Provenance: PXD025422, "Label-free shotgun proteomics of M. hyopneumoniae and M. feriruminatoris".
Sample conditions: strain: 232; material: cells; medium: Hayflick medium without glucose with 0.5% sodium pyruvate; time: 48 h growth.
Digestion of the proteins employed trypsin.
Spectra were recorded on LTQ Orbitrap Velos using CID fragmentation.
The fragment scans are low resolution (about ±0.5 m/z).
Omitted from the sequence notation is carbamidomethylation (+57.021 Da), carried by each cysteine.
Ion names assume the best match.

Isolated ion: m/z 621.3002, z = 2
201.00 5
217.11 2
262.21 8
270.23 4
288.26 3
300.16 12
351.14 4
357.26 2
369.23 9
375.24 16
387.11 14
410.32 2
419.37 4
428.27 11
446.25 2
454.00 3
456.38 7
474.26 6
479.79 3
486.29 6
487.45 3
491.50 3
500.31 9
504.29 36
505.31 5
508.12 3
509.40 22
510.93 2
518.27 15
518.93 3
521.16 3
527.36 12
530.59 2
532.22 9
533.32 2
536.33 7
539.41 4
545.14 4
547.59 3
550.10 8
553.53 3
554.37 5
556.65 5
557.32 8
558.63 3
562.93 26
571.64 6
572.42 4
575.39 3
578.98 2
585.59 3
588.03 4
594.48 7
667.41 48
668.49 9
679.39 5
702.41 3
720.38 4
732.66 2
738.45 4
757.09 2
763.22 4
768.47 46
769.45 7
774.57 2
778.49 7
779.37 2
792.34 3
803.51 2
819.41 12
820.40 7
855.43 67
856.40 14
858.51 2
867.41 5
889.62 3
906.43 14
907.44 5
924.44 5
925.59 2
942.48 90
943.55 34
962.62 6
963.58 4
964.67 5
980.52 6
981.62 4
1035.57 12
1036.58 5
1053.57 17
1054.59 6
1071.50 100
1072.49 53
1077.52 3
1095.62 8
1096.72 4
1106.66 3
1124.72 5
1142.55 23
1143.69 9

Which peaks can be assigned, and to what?
262.21 is y2, 375.24 is y3, 504.29 is y4, 667.41 is y5, 768.47 is y6, 855.43 is y7, 428.27 is y7++, 942.48 is y8, 1071.50 is y9, 1142.55 is y10, 300.16 is b3, 387.11 is b4, 474.26 is b5, 575.39 is b6, 738.45 is b7, 867.41 is b8, 980.52 is b9, 1095.62 is b10, 357.26 is y3-H2O, 486.29 is y4-H2O, 924.44 is y8-H2O, 1053.57 is y9-H2O, 527.36 is y9-H2O++, 562.93 is y10-H2O++, 369.23 is b4-H2O, 557.32 is b6-H2O, 720.38 is b7-H2O, 1077.52 is b10-H2O, 446.25 is a5, 505.31 is y4 M+1, 668.49 is y5 M+1, 769.45 is y6 M+1, 856.40 is y7 M+1, 925.59 is y8-H2O M+1, 943.55 is y8 M+1, 981.62 is b9 M+1, 1054.59 is y9-H2O M+1, 1072.49 is y9 M+1, 1096.72 is b10 M+1, 1143.69 is y10 M+1

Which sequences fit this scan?
VAESSTYELDK
Est. probability: 0.99

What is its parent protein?
P110 membrane protein (p110, Q600G1, Mesomycoplasma hyopneumoniae), residues 168 to 178.

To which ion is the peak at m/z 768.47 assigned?
Peak m/z 768.47 -> y6: the last 6 residues (TYELDK), charge 1+.

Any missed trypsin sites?
No missed sites.